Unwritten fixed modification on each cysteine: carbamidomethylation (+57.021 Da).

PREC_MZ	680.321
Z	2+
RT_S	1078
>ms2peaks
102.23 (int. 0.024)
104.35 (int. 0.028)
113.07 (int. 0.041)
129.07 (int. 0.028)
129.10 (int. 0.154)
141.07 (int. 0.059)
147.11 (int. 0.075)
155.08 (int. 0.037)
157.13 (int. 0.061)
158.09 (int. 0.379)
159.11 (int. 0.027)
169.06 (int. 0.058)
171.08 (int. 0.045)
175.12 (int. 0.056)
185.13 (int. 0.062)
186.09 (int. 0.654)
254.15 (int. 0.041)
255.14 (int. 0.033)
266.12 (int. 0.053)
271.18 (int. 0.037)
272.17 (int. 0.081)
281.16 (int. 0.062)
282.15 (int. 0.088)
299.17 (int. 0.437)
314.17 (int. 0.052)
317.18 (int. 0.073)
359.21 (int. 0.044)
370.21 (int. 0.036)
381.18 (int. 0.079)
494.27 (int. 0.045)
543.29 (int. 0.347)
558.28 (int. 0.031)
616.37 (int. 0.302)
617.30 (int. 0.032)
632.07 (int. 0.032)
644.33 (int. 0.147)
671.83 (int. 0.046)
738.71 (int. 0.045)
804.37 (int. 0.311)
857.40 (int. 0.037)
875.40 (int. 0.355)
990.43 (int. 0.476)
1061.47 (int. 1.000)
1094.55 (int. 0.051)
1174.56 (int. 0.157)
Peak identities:
- y10, 1061.47
- b2, 186.09
- y9, 990.43
- b3, 299.17
- a2, 158.09
- y8, 875.40
- y5, 543.29
- y7, 804.37
- y11, 1174.56
- y6, 644.33
- b3-NH3, 282.15
- y2, 272.17
- b3-H2O, 281.16
- internal AI, 185.13
- internal AI-CO, 157.13
- b2-NH3, 169.06
- y1, 175.12
- y3, 359.21
- y8-H2O, 857.40
- a3, 271.18
- b4, 370.21
- y2-NH3, 255.14
Candidate: NAIADACTPSSPR
Confidence: 99%
Lower-ranked matches: none close
Modified residues: only the fixed ones
Monoisotopic mass: 1358.6249 Da
Explained intensity: 78%
Bond coverage: 10 of 12

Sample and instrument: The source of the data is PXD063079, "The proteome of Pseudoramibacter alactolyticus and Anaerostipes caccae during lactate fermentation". The study's record names Anaerostipes caccae and Pseudoramibacter alactolyticus. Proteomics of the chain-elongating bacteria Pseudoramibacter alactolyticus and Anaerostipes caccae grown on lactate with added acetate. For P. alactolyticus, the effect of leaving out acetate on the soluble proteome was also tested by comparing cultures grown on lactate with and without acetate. The proteins underwent trypsin digestion. The spectra come from Q Exactive, and fragmentation was by HCD.